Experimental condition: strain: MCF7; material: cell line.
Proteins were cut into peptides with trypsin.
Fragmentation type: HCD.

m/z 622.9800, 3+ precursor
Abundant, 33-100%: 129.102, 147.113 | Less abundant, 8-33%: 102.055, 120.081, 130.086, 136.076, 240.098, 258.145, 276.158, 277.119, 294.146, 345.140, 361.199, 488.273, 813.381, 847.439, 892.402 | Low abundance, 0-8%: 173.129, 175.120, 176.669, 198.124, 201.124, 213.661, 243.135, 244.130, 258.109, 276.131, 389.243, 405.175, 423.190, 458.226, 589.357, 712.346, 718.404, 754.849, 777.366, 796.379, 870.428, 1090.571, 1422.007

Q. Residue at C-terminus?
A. Lysine (K).

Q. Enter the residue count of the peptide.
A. 15 residues in total.

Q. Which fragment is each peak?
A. y1 = 147.11 | y2 = 276.16 | y3 = 389.24 | y5 = 589.36 | y6 = 718.40 | y7 = 847.44 | y8++ = 488.27 | y9 = 1090.57 | y13++ = 813.38 | b6 = 777.37 | b7 = 892.40 | y1-H2O = 129.10 | y1-NH3 = 130.09 | y2-H2O = 258.15 | imm E = 102.06 | imm Y = 136.08

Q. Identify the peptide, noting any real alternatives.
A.
#1 KLNYEEN[Deamidated]KEESLLEK: probable, 90%

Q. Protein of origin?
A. Structural maintenance of chromosomes protein 2 (SMC2, O95347), residues 467 to 481.